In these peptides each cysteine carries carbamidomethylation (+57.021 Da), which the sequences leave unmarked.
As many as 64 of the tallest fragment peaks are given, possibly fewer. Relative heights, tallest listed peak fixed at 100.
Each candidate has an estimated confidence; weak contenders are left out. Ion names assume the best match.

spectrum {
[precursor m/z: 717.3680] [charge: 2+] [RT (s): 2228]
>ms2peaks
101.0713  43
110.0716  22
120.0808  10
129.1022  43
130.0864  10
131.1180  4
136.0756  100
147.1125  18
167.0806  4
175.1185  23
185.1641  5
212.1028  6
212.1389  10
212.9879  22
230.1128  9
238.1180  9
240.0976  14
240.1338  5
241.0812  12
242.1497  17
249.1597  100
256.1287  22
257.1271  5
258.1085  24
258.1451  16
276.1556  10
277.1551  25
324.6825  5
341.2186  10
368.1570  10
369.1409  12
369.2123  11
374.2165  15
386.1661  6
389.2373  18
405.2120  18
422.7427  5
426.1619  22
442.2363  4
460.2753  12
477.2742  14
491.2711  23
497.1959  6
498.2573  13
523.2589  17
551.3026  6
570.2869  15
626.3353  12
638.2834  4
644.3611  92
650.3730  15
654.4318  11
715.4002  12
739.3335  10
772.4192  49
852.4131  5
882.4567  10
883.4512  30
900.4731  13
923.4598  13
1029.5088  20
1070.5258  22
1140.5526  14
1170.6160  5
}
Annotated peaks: 136.0756 (imm Y) | 249.1597 (a2) | 644.3611 (y6) | 772.4192 (y8) | 129.1022 (y1-H2O) | 101.0713 (imm Q) | 883.4512 (y9-NH3) | 277.1551 (b2) | 258.1085 (internal QE) | 256.1287 (internal APS) | 1029.5088 (y10) | 147.1125 (y1) | 405.2120 (b3) | 389.2373 (y3) | 242.1497 (internal IQ) | 258.1451 (y2-H2O) | 570.2869 (y11-H2O^2) | 1140.5526 (b11-H2O) | 240.0976 (internal QE-H2O) | 900.4731 (y9) | 498.2573 (internal PSALE) | 715.4002 (y7) | 460.2753 (y4) | 369.2123 (internal PSAL) | 130.0864 (y1-NH3) | 276.1556 (y2) | 882.4567 (y9-H2O) | 368.1570 (internal QEQ-H2O) | 238.1180 (internal APS-H2O) | 230.1128 (internal QE-CO) | 386.1661 (internal QEQ) | 442.2363 (y9-NH3^2)
Likeliest peptide: YIQEQGAPSALEK
Probability: 0.99
Modifications: none
Error: +1.1 ppm
Bonds covered: 10 of 12
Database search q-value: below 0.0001
Protein match: Obg-like ATPase 1 (DPMN_128752, A0A9D4H1F8)
Protein positions: 281-293
Observed mass: 1432.721 Da
Probably co-isolated: KRHEVPPHVFAITDNAYR, 3+, precursor 717.38. Ions: 175.1185 (y1) | 523.2589 (y4) | 551.3026 (b4) | 638.2834 (y5) | 650.3730 (b5) | 739.3335 (y6) | 923.4598 (y8) | 1070.5258 (y9)

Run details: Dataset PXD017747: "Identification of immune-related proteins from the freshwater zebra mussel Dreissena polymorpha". The sample originates from Dreissena polymorpha. Enzyme used for proteolysis: trypsin. Run on Q Exactive HF.